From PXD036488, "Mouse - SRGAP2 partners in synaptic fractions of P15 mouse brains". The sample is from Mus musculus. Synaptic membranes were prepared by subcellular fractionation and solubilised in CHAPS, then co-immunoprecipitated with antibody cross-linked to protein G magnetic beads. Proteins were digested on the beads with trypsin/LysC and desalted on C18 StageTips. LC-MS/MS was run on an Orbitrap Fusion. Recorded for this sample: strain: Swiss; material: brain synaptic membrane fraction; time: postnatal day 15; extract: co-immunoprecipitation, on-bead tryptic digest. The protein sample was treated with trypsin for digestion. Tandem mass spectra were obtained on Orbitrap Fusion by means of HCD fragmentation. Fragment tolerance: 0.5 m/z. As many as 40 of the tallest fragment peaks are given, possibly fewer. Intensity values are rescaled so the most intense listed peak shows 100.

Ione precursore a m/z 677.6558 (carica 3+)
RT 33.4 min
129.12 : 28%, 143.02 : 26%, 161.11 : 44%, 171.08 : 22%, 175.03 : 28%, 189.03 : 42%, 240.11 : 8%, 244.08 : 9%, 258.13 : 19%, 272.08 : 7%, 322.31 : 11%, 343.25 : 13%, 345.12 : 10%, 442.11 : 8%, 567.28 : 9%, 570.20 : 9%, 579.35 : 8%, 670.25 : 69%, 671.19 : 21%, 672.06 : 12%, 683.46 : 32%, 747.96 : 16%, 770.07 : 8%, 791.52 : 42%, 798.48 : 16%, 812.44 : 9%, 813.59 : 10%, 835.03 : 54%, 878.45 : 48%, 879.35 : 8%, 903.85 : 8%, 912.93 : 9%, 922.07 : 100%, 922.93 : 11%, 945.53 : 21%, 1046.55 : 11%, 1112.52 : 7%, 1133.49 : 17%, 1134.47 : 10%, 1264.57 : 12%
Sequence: STSSSSETMSTFKPMVAPR (99%)
PTMs: none | Formula: C84H139N23O31S2 | Intensity explained: 80% | Bond coverage: 16 of 18 | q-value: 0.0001 | From protein: SLIT-ROBO Rho GTPase-activating protein 1 (Srgap1, Q91Z69) | Residues: 1004-1022 | Species: Mus musculus | Neutral mass: 2029.946 Da | Residues whose order the peaks leave open: S1-T2, P14-M15
Annotated peaks:
- a2, 161.11
- b2-H2O, 171.08
- y1, 175.03
- b2, 189.03
- b3-H2O, 258.13
- y2, 272.08
- y3, 343.25
- b4-H2O, 345.12
- y4, 442.11
- y10 2+, 567.28
- y6, 670.25
- y6 iso1, 671.19
- y12 2+, 683.46
- y13 2+, 747.96
- y14 2+, 791.52
- y7, 798.48
- y15 2+, 835.03
- y16 2+, 878.45
- y17-H2O 2+, 912.93
- y17 2+, 922.07
- y8, 945.53
- y9, 1046.55
- y10, 1133.49
- y10 iso1, 1134.47
- y11, 1264.57